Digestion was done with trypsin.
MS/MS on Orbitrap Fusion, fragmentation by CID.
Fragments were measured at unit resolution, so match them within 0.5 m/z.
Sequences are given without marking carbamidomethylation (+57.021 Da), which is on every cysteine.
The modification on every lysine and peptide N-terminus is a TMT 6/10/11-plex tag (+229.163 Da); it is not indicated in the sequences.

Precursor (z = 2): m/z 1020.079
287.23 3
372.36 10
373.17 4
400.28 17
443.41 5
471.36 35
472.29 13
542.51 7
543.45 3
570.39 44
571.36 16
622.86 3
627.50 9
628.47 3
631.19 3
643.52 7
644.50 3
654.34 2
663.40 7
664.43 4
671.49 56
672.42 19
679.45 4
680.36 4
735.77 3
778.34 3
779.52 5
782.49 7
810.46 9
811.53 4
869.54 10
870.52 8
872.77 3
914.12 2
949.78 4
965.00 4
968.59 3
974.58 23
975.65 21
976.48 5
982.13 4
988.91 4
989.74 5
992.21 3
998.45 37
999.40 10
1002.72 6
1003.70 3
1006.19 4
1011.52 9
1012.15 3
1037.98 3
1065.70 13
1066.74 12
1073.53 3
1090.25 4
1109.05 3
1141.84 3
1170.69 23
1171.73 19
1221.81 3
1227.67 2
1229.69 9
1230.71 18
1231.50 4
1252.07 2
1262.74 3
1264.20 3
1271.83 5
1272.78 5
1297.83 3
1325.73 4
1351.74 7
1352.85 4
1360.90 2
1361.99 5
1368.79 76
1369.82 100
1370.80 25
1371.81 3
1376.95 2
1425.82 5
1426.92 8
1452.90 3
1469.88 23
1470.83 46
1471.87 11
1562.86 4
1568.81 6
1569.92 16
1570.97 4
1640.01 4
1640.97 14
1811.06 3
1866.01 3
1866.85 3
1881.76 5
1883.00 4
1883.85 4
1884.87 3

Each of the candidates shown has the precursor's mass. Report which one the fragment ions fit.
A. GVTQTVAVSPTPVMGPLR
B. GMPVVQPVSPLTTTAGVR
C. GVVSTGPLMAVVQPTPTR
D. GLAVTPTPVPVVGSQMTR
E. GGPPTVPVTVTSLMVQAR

D, which is GLAVTPTPVPVVGSQMTR. Match counts for b and y ions: 3 for A, 7 for B, 5 for C, 19 for D and 1 for E.

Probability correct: 0.99
Assigned peaks:
679.45  y6
778.34  y7
974.58  y9
1073.53  y10
1170.69  y11
1271.83  y12
1368.79  y13
1469.88  y14
1568.81  y15
1640.01  y16
287.23  b1
400.28  b2
471.36  b3
570.39  b4
671.49  b5
869.54  b7
1065.70  b9
1360.90  b12
627.50  y12-H2O++
1351.74  y13-NH3
372.36  a2
443.41  a3
542.51  a4
643.52  a5
472.29  b3 M+1
571.36  b4 M+1
672.42  b5 M+1
1171.73  y11 M+1
1352.85  y13-NH3 M+1